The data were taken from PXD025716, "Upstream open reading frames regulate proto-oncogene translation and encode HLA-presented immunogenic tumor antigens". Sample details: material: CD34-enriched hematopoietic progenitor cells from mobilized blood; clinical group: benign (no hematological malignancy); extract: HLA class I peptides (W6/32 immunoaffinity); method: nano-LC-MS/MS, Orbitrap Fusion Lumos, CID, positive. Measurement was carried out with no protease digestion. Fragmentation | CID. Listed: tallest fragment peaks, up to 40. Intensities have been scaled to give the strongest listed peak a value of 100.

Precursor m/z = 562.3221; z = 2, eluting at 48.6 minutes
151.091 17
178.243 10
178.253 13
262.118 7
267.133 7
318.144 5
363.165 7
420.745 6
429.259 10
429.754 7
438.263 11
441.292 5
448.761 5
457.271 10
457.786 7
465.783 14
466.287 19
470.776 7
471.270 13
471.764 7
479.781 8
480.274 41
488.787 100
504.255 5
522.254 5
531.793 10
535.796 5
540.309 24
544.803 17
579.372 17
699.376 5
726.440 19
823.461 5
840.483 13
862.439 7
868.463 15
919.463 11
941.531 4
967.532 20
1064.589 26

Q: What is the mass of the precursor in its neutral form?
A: Mass (neutral) 1122.630 Da, computed as (m/z − 1.00728) × 2.

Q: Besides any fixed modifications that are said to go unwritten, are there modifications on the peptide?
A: The answer is no.

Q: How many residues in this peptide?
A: Its length is 9 residues.

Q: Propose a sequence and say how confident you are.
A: RVARIFNTF
Estimated confidence: 0.99
Close rivals: none in contention

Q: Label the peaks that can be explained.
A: 267.13 y(2), 363.17 y(3)-H2O, 420.75 b(7)-NH3(2+), 429.26 b(7)(2+), 466.29 b(4)-NH3, 470.78 b(8)-H2O(2+), 471.27 b(8)-NH3(2+), 479.78 b(8)(2+), 579.37 b(5)-NH3, 726.44 b(6)-NH3, 840.48 b(7)-NH3, 868.46 y(7), 941.53 b(8)-NH3, 967.53 y(8)

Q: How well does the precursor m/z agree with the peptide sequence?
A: Referenced to the computed m/z of 562.3222, the error is -0.1 ppm.

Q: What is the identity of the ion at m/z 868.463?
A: The m/z 868.463 peak is y(7), meaning the last 7 residues (ARIFNTF), charge 1+.

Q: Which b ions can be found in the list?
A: b7 and b8.